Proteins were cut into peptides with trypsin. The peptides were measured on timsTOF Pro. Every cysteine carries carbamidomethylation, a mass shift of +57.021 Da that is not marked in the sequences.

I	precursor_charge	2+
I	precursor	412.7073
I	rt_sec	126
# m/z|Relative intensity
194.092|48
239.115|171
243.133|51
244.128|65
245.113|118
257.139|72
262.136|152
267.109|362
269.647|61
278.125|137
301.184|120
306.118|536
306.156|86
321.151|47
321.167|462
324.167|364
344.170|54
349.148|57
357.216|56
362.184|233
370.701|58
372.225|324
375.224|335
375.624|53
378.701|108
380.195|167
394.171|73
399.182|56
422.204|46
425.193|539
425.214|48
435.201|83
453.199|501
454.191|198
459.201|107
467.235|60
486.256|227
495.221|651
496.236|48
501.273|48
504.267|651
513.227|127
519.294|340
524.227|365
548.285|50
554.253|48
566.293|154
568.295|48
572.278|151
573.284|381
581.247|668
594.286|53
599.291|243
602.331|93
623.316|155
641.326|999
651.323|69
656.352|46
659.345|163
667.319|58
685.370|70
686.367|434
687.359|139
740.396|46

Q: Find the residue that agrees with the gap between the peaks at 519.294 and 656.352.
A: The interval measures 137.058 and matches histidine (H), residue mass 137.059.

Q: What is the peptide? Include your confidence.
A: (pyro)-QGHFAGPK (0.95)

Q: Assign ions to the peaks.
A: 278.13 a3; 301.18 y3; 306.12 b3; 372.23 y4; 519.29 y5; 524.23 b5; 581.25 b6; 656.35 y6

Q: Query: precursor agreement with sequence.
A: +2.9 ppm, based on a calculated m/z of 412.7061.

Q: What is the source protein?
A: Spectrin beta chain (EDS130_LOCUS23648, A0A814U5V8, Adineta ricciae), residues 736 to 743 (not unique: other genes encoding it, 2).